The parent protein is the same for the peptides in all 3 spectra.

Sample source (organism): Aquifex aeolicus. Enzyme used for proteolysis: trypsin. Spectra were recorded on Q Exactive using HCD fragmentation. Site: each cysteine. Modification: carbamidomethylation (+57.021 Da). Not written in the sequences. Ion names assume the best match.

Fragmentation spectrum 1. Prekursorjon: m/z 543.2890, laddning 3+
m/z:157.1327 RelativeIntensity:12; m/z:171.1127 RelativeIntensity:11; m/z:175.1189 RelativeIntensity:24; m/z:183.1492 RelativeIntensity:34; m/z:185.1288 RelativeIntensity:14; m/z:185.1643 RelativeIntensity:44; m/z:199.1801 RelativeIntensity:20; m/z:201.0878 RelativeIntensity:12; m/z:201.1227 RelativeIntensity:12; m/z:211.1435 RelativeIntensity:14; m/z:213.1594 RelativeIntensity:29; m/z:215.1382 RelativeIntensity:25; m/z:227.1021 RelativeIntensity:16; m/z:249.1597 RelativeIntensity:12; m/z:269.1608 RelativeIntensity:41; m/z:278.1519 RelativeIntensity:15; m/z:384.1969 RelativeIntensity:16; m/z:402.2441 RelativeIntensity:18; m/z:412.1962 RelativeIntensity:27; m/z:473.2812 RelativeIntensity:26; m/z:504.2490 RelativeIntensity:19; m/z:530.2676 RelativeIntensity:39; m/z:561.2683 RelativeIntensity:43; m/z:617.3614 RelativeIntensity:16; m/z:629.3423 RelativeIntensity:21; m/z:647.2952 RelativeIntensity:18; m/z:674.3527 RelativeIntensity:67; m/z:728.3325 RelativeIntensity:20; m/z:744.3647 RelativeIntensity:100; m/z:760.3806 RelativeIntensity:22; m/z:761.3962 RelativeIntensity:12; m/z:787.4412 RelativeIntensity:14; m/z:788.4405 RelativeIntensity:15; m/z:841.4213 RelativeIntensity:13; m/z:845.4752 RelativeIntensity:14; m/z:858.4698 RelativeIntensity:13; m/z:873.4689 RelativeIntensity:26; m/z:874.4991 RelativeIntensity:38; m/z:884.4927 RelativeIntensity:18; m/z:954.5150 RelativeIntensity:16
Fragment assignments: 278.1519 y2 | 504.2490 y4 | 561.2683 y5 | 674.3527 y6 | 787.4412 y7 | 884.4927 y8 | 530.2676 b4 | 629.3423 b5 | 744.3647 b6 | 841.4213 b7 | 954.5150 b8 | 384.1969 b3-NH3
Best match: RFPEVDPILGPEMK 0.99

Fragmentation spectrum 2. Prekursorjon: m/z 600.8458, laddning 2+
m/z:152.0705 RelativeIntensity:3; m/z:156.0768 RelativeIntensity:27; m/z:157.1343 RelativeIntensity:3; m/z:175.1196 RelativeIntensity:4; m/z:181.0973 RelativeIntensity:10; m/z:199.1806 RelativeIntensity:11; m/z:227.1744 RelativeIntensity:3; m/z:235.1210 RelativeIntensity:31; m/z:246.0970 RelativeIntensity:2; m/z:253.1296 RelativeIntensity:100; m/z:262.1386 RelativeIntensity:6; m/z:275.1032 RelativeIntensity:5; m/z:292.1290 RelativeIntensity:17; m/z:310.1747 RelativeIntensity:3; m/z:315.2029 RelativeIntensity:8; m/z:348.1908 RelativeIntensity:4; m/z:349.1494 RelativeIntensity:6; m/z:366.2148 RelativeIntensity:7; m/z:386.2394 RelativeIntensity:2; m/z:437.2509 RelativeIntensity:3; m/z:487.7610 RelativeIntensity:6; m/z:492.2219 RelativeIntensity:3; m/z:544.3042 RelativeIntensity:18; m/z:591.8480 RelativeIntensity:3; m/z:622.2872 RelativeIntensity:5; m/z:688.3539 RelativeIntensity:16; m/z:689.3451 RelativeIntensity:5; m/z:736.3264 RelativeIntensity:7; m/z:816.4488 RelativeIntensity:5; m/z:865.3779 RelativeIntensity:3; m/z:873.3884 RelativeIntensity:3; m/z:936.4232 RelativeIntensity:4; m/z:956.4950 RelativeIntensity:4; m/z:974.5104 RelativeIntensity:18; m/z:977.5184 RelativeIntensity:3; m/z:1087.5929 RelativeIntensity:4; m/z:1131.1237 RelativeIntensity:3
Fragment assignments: 262.1386 y2 | 688.3539 y6 | 816.4488 y7 | 974.5104 y9 | 487.7610 y9 2+ | 1087.5929 y10 | 544.3042 y10 2+ | 227.1744 b2 | 956.4950 y9-H2O | 199.1806 a2 | 591.8480 precursor-H2O 2+
Best match: ILGTKPESIDK 0.99

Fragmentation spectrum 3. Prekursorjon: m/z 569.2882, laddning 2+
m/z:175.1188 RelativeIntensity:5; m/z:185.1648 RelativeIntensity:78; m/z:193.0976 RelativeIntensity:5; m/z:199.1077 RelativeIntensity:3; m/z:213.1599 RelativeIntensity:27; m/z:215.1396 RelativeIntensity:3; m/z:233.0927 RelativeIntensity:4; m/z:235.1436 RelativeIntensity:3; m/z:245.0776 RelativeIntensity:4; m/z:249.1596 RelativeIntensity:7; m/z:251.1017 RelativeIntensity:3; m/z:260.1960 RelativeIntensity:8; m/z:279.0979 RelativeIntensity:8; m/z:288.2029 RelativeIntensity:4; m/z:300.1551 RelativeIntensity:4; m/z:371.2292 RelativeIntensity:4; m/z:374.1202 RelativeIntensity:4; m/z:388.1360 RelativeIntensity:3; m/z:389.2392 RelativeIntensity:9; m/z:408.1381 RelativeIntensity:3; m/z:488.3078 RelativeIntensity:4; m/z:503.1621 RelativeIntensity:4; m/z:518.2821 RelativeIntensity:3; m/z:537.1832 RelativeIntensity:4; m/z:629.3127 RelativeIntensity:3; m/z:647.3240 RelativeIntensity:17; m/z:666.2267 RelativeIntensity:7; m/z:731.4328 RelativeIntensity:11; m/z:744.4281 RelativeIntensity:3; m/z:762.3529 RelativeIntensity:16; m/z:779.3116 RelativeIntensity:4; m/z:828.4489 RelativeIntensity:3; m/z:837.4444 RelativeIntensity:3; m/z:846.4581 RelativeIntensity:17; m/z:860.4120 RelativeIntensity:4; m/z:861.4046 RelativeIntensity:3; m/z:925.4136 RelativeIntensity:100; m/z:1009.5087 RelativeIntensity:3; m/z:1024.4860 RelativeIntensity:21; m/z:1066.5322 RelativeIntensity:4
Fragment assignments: 260.1960 y2 | 389.2392 y3 | 518.2821 y4 | 647.3240 y5 | 762.3529 y6 | 925.4136 y7 | 1024.4860 y8 | 213.1599 b2 | 371.2292 y3-H2O | 629.3127 y5-H2O | 185.1648 a2 | 245.0776 internal DE | 251.1017 internal YD-CO | 279.0979 internal YD | 374.1202 internal DEE | 388.1360 internal EEE | 408.1381 internal YDE | 503.1621 internal DEEE | 537.1832 internal YDEE
Best match: IVYDEEELK 0.99

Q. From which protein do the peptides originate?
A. Carbamoyl phosphate synthase large chain, C-terminal section (carB2, O67233).

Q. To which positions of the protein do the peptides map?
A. ILGTKPESIDK (104-114), IVYDEEELK (170-178), RFPEVDPILGPEMK (358-371).

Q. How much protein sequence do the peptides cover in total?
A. 34 of 537 residues, which is 6%.